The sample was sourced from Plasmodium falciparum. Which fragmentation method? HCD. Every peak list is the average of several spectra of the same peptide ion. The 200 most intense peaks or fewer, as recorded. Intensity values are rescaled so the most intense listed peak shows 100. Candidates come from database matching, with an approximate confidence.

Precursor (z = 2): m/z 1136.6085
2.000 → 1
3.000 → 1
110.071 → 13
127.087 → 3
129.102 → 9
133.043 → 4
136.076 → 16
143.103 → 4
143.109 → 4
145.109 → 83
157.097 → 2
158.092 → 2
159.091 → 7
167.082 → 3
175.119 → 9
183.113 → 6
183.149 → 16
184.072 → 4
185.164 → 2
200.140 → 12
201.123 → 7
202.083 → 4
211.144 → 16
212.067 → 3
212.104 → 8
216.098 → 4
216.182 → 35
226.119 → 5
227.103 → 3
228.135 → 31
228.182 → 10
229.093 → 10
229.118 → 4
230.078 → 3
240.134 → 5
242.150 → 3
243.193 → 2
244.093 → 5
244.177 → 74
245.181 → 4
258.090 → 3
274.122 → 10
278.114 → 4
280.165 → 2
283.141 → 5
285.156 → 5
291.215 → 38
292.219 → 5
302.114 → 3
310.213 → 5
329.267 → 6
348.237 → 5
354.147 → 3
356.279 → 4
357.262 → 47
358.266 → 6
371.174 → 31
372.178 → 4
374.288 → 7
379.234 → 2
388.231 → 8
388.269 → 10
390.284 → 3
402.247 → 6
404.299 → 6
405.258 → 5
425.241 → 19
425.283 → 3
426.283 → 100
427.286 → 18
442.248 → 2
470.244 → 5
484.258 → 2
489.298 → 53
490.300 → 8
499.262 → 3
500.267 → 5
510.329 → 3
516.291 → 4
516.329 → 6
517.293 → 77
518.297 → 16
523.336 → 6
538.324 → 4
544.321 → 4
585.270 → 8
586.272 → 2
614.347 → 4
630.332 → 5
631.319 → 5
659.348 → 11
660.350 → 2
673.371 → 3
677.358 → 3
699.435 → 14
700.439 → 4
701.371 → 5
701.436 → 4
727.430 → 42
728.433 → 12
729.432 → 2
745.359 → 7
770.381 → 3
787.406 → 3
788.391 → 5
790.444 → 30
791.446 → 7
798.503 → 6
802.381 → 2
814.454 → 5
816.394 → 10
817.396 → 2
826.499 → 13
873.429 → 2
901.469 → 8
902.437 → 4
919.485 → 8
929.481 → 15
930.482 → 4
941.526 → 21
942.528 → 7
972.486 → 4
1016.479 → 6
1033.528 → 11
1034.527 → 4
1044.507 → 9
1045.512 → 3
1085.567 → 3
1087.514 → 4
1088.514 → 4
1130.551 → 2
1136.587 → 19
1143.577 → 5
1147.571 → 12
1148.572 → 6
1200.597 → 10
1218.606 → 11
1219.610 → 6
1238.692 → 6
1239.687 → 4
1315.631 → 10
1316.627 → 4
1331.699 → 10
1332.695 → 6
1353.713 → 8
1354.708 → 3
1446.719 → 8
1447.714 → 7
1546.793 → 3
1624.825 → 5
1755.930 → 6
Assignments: {"790.444": "y_6", "919.485": "y_7 +E", "1033.528": "y_8 +N", "1147.571": "y_9 +N", "1218.606": "y_10 +A", "1331.699": "y_11 +L", "1446.719": "y_12 +D", "1755.930": "y_15 +PLV", "244.177": "b_1 +[+144.1021]-V", "357.262": "b_2 +I", "517.293": "b_3 +C[+57.0215]", "614.347": "b_4 +P", "727.430": "b_5 +L", "826.499": "b_6 +V", "941.526": "b_7 +D", "229.118": "y_2-18", "901.469": "y_7-18", "1130.551": "y_9-17", "1200.597": "y_10-18", "216.182": "a_1", "329.267": "a_2", "489.298": "a_3", "699.435": "a_5", "798.503": "a_6", "310.213": "internal-PLV", "371.174": "internal-IC[+57.0215]P", "425.241": "internal-PLVD", "470.244": "internal-C[+57.0215]PLV", "484.258": "internal-IC[+57.0215]PL", "516.291": "internal-NEK[+144.1021]", "538.324": "internal-PLVDL", "544.321": "internal-K[+144.1021]DGV", "630.332": "internal-NNEK[+144.1021]", "631.319": "internal-NEK[+144.1021]D", "133.043": "imm C(cam)", "145.109": "tag ion", "245.181": "b_1 iso1", "358.266": "b_2 iso1", "372.178": "internal-IC[+57.0215]P iso1", "490.300": "a_3 iso1", "518.297": "b_3 iso1", "700.439": "a_5 iso1", "701.436": "a_5 iso2", "728.433": "b_5 iso1", "729.432": "b_5 iso2", "791.446": "y_6 iso1", "942.528": "b_7 iso1", "1034.527": "y_8 iso1", "1148.572": "y_9 iso1", "1219.610": "y_10 iso1", "1332.695": "y_11 iso1", "1447.714": "y_12 iso1"}
Call: [+144.1021]-VIC[+57.0215]PLVDLANNEK[+144.1021]DGVDL
Chance of being right: 99%
Modifications: an iTRAQ 4-plex tag on the N-terminus, carbamidomethylation on C3 and an iTRAQ 4-plex tag on K13
Elemental formula: C93[13C]6H166N24[15N]2O32S
Matched intensity: 53%
Backbone bonds with an ion: 12 of 17
Protein: Aquaglyceroporin (AQP, Q8II36)